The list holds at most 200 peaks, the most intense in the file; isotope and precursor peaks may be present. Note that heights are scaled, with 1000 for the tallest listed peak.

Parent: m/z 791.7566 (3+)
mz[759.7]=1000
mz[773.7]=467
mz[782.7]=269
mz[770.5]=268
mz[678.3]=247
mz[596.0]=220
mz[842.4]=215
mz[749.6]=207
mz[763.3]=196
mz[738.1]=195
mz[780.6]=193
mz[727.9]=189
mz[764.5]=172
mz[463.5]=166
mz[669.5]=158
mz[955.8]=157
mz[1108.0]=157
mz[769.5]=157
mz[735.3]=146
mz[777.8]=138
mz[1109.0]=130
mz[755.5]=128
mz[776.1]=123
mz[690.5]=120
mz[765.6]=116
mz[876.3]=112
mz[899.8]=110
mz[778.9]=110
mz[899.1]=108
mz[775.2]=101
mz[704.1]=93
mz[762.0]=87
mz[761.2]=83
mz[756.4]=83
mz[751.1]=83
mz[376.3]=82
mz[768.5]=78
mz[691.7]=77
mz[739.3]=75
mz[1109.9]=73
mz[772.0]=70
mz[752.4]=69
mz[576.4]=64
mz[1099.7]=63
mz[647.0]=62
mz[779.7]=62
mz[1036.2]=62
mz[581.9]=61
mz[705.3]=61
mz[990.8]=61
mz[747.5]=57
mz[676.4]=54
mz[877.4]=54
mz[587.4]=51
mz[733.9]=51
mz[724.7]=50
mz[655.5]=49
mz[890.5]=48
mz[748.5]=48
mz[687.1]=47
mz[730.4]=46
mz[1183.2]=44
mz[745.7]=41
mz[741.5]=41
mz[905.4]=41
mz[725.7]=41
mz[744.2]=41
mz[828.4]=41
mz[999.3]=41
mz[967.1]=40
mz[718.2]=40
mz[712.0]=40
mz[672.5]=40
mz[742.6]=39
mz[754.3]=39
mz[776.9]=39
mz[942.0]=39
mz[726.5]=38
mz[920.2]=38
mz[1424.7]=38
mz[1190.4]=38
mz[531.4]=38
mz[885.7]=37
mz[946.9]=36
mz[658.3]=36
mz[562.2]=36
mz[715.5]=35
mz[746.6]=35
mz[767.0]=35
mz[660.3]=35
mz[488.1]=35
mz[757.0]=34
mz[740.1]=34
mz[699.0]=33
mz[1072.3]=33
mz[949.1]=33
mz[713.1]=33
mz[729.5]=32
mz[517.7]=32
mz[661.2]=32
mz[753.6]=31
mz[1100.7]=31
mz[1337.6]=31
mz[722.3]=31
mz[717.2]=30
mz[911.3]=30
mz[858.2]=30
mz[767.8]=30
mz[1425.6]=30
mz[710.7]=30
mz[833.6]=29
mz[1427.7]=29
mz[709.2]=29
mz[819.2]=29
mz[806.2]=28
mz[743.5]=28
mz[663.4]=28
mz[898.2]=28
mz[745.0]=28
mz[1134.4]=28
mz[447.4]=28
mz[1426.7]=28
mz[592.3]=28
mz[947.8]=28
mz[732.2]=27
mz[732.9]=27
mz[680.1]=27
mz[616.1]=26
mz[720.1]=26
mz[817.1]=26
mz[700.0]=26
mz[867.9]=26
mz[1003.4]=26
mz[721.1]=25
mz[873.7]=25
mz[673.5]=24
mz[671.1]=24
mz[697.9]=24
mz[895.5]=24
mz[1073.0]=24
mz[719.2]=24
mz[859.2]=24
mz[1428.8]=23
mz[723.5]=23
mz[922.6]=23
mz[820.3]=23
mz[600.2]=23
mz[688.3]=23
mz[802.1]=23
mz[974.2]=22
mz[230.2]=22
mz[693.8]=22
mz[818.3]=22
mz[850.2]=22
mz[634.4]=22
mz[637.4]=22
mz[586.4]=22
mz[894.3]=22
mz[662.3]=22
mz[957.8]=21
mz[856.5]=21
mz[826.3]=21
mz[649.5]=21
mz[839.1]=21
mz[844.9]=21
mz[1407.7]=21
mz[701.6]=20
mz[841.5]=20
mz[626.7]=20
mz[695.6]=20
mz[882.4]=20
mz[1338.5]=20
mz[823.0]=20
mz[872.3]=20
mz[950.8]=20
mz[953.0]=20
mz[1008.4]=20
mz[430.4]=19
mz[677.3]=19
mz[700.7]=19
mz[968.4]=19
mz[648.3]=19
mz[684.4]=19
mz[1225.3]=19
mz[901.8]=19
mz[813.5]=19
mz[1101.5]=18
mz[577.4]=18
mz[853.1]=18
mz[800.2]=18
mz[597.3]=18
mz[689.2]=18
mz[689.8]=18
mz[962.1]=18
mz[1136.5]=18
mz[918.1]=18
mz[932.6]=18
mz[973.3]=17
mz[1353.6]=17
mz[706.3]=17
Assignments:
| m/z | ion |
|---|---|
| 376.3 | y(1) |
| 463.5 | y(2) |
| 576.4 | y(3) |
| 690.5 | y(4) |
| 876.3 | y(6) |
| 587.4 | b(1) |
| 596.0 | b(6)^2 |
| 669.5 | b(7)^2 |
| 749.6 | b(8)^2 |
| 777.8 | b(9)^2 |
| 899.8 | b(11)^2 |
| 955.8 | b(12)^2 |
| 842.4 | b(10)^2 or b(3)-H2O |
| 577.4 | y(3) iso1 |
| 877.4 | y(6) iso1 |
Best candidate: [TMT6plex]-K[TMT6plex]LC[Carbamidomethyl]NSEFC[Carbamidomethyl]GENLSK[TMT6plex] 99%
Theoretical neutral mass: 2372.2437 Da | Error: +1.8 ppm | Explained intensity: 16% | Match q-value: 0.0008 | Organism: Homo sapiens | Neutral mass: 2372.248 Da | Order not fixed by the main ion series: L2-E6

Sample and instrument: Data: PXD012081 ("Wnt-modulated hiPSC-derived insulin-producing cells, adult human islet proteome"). Organism: Homo sapiens. Conditions of this sample: run type: fraction series; material: hiPSC-derived pancreatic endocrine cells and adult pancreatic islets (mixed in TMT pool); extract: basic pH reversed-phase peptide fraction. For digestion, trypsin was used. The instrument in this experiment was Orbitrap Fusion; ions were fragmented by CID. Expect fragment mass errors of up to 0.5 m/z.